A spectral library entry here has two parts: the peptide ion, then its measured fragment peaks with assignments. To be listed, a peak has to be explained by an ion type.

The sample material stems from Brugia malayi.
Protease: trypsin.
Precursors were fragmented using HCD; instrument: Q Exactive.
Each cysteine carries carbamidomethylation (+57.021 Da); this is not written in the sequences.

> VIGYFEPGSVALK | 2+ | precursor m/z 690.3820
120.080	41.58 immonium F
129.102	6.21 y1-18
130.086	6.56 y1-17
136.075	38.82 immonium Y
147.112	10.57 y1
155.081	11.98 int PG
171.112	4.21 int IG
185.164	100.00 a2
193.096	17.54 int GY-28
213.159	37.82 b2
221.091	8.63 int GY
224.102	17.36 int PGS-18
242.112	20.39 int PGS
249.122	4.17 int FE-28
260.196	5.73 y2
270.180	23.02 b3
277.117	12.30 int FE
331.232	10.75 y3
334.174	3.74 int IGY
341.180	7.39 int PGSV
368.159	8.73 int GYF
405.248	10.36 a4
412.217	12.77 int PGSVA
430.301	4.09 y4
433.242	3.83 b4
525.301	5.26 int PGSVAL
574.354	3.56 y6
671.405	54.25 y7
782.437	5.64 y8-18
800.447	12.63 y8
947.516	28.61 y9
1110.579	4.55 y10
1167.600	42.65 y11
How sure: secure, 99%

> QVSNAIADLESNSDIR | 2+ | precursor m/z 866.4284
101.071	11.17 a1
157.133	7.93 int AI-28
158.093	15.23 y1-17
175.119	45.19 y1
184.072	9.04 int SN-18
185.128	5.01 int AI
186.087	9.61 int NA
200.139	57.71 a2
202.082	50.54 int SN
210.124	14.10 b2-18
211.108	14.82 b2-17
228.134	20.94 b2
243.134	5.01 int LE
271.176	11.07 y2-17
273.119	28.98 int SNA
288.203	100.00 y2
297.155	9.41 b3-18
298.140	9.70 b3-17
300.156	6.35 int IAD
315.166	5.39 b3
372.188	7.88 int VSNA
386.203	7.34 y3-17
411.199	10.72 b4-18
412.182	19.30 b4-17
482.236	12.14 b5-18
483.219	67.04 b5-17
490.263	5.98 y4
500.245	9.44 b5
595.318	4.66 b6-18
596.304	13.55 b6-17
604.304	6.86 y5
613.330	5.95 b6
667.339	4.64 b7-17
691.337	25.85 y6
820.380	21.80 y7
857.424	44.38 precursor-18^2
933.464	27.76 y8
1048.491	27.17 y9
1119.528	66.55 y10
1232.611	27.20 y11
1303.648	9.14 y12
1417.688	6.08 y13
1504.725	18.19 y14
How sure: secure, 99%